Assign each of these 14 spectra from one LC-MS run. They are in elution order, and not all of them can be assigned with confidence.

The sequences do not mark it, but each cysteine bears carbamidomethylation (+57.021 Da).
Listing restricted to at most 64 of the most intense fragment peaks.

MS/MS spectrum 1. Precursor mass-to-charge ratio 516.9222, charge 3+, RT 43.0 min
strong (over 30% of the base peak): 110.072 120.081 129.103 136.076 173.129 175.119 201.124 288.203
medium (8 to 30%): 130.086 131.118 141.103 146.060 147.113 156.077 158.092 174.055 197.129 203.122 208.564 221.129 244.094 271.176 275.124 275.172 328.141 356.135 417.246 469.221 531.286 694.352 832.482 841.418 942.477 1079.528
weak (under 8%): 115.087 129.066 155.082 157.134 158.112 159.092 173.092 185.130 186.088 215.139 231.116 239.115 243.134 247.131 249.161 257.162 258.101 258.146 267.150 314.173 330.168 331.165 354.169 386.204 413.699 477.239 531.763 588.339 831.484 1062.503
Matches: no confident match

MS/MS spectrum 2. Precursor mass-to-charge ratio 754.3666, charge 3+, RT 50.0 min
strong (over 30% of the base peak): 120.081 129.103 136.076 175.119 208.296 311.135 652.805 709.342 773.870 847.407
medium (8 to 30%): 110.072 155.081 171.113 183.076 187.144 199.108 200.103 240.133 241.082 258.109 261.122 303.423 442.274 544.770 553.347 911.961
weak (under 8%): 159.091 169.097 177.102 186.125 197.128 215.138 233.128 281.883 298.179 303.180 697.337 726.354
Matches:
1. [-17.0265]-QAQEKFELSENCSERPGLR	99%
Elemental formula: C94H149N29O34S
Theoretical neutral mass: 2260.0542 Da
Precursor error: +10.5 ppm
Protein's organism: Felis catus
What each peak is: 175.119 y_1 | 442.274 y_4 | 544.770 y_9++ | 652.805 y_11++ | 709.342 y_12++ | 773.870 y_13++ | 847.407 y_14++ | 183.076 b_2 | 311.135 b_3 | 697.337 b_6-H2O | 155.081 a_2 | 171.113 internal GL | 200.103 internal AQ | 258.109 internal QE | 120.081 F immonium

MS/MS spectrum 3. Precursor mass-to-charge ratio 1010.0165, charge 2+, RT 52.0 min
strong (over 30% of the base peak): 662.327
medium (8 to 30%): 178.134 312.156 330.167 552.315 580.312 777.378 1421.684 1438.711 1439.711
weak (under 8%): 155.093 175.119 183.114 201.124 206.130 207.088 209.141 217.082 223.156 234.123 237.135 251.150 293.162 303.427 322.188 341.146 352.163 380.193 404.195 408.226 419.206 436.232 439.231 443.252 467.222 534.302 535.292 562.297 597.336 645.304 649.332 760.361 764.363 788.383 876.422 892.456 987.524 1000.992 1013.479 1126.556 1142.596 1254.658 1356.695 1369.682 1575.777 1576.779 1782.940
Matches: no peptide assigned

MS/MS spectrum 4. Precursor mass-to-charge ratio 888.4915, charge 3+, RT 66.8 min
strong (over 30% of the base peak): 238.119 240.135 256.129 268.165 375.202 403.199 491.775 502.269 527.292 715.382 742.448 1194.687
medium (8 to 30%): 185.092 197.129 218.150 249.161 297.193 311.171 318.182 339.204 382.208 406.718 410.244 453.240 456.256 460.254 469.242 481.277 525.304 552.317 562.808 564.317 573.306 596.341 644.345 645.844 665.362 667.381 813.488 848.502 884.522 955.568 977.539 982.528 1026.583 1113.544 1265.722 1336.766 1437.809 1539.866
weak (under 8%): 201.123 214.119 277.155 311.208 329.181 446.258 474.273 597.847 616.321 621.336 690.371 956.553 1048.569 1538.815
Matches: not identified

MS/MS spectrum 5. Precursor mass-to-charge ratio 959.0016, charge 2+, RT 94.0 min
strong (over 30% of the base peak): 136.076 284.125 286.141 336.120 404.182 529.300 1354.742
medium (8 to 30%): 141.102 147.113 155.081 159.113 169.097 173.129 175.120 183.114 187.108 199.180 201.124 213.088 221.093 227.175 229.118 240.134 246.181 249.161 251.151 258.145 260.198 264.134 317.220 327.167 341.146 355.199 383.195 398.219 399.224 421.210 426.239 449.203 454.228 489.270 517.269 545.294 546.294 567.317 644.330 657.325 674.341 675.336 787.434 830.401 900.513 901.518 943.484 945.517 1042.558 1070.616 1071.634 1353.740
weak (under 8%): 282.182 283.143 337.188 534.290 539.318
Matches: no reliable match
Some peaks fit a peptide that may have been co-isolated: ISVGSDSDLVIWDPDAVK, 2+, precursor 958.48. Ions: 147.113 y_1 | 201.124 b_2 | 246.181 y_2 | 317.220 y_3 | 529.300 y_5 | 830.401 y_7 | 943.484 y_8 | 1042.558 y_9

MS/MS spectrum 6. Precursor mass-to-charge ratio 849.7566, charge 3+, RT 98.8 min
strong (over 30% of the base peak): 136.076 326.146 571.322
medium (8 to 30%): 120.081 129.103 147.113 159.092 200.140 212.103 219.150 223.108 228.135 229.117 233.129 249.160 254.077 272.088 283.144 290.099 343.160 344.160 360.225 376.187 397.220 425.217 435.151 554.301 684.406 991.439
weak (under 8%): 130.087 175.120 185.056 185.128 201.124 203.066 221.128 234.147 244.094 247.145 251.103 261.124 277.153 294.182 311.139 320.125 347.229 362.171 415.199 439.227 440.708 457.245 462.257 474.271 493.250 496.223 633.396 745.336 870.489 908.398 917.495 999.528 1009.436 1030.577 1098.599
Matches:
1. NLQHHDYTPYTFLDLNLDLSK	99%
Elemental formula: C116H171N29O36
Theoretical neutral mass: 2546.2442 Da
Precursor error: +1.5 ppm
Protein's organism: Felis catus
What each peak is: 147.113 y_1 | 234.147 y_2 | 347.229 y_3 | 462.257 y_4 | 917.495 y_8 | 1030.577 y_9 | 228.135 b_2 | 493.250 b_4 | 745.336 b_6 | 908.398 b_7 | 1009.436 b_8 | 129.103 y_1-H2O | 130.087 y_1-NH3 | 991.439 b_8-H2O | 496.223 b_8-H2O++ | 200.140 a_2 | 343.160 internal DLN | 344.160 internal YTP-H2O | 362.171 internal YTP | 376.187 internal FLD | 120.081 F immonium | 136.076 Y immonium

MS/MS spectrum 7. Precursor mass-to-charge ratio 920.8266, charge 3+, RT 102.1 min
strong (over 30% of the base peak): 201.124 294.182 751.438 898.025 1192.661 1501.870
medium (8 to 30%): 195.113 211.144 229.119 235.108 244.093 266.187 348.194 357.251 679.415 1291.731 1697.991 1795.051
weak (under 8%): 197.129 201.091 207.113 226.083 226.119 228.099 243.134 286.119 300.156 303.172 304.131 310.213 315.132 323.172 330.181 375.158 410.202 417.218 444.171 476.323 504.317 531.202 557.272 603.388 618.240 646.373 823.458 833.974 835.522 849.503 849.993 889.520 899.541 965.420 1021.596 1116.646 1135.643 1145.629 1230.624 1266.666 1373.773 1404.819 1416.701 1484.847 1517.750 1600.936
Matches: not identified

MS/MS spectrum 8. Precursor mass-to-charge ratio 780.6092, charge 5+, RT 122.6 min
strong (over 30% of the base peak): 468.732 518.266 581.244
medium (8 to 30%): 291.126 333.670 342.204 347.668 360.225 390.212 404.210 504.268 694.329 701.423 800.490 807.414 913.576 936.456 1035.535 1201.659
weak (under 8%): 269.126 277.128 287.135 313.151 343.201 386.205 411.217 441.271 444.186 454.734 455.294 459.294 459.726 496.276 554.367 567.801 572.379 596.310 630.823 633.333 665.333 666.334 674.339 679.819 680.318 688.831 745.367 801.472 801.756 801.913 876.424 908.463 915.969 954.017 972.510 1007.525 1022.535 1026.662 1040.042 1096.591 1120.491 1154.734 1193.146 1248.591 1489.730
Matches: no reliable match

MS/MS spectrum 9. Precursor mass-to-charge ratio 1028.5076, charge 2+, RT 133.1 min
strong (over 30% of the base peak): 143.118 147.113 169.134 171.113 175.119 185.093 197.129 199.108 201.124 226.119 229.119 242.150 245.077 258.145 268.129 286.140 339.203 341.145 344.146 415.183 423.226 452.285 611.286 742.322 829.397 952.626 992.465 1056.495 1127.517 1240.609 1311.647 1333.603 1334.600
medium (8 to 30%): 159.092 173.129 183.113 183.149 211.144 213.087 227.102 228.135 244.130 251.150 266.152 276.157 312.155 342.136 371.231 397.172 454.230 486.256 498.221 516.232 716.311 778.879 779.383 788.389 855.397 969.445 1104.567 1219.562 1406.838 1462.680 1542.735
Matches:
1. ALCAPDNLNASIENQGQIK	40%
2. PSTPDGTM[+15.9949]PKFPEAPAGLAR	5%
3. something unlisted	55%
What each peak is (top candidate): 147.113 y_1 | 742.322 b_7 | 855.397 b_8 | 969.445 b_9 | 1127.517 b_11 | 1240.609 b_12 | 371.231 y_3-NH3

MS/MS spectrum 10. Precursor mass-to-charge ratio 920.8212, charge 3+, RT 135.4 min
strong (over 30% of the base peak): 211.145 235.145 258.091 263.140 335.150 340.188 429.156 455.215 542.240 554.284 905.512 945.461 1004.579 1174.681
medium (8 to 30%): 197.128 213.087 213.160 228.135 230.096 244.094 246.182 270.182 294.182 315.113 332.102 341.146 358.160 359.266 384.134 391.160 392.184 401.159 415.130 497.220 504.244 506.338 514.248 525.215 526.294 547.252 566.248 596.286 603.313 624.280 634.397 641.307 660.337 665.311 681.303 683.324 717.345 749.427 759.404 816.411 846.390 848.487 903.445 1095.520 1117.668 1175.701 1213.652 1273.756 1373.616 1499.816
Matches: no peptide assigned

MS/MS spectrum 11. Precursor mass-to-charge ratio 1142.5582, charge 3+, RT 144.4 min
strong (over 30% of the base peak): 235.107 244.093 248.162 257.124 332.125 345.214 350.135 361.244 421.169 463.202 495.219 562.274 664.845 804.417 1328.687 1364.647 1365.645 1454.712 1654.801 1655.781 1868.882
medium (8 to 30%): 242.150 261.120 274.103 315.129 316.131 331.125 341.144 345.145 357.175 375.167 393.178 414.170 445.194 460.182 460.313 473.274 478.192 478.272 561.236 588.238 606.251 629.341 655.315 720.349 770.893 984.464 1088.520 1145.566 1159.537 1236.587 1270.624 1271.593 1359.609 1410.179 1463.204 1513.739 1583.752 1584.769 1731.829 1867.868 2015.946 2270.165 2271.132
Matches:
1. LFGFGASIFSQASNLISTAGQPGSQSQSALGAPTK	60%
2. something unlisted	40%
What each peak is: 248.162 y_2 | 345.214 y_3 | 473.274 y_5 | 1328.687 y_14 | 664.845 y_14++ | 1513.739 y_16 | 1584.769 y_17 | 2271.132 y_24 | 720.349 y_15-NH3++

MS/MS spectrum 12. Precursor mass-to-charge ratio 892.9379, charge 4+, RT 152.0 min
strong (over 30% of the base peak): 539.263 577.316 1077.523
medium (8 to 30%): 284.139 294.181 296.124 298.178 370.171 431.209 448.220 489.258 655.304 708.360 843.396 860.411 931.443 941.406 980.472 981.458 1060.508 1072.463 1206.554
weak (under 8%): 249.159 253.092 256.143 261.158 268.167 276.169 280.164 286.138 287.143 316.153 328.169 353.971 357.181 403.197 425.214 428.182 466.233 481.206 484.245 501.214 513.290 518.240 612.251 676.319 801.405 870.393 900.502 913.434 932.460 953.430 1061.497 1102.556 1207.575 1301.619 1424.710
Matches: no confident match

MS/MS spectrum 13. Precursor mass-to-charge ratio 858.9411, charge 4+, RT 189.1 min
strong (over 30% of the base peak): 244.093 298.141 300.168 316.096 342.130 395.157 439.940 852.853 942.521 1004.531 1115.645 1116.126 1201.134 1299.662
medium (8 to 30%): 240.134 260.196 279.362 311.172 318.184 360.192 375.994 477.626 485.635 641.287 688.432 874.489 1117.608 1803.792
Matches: unassigned

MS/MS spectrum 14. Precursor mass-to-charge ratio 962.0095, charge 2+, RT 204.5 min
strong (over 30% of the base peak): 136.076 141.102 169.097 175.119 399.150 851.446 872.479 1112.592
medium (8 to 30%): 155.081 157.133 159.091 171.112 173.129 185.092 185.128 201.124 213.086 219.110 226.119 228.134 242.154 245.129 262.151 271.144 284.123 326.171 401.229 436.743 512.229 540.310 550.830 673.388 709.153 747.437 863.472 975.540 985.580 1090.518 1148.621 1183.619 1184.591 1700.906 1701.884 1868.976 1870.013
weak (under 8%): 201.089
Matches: no confident match

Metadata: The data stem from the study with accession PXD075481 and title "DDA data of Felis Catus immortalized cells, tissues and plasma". Sample source (organism): Felis catus. Protease: trypsin. Which instrument and fragmentation? Q Exactive HF and HCD.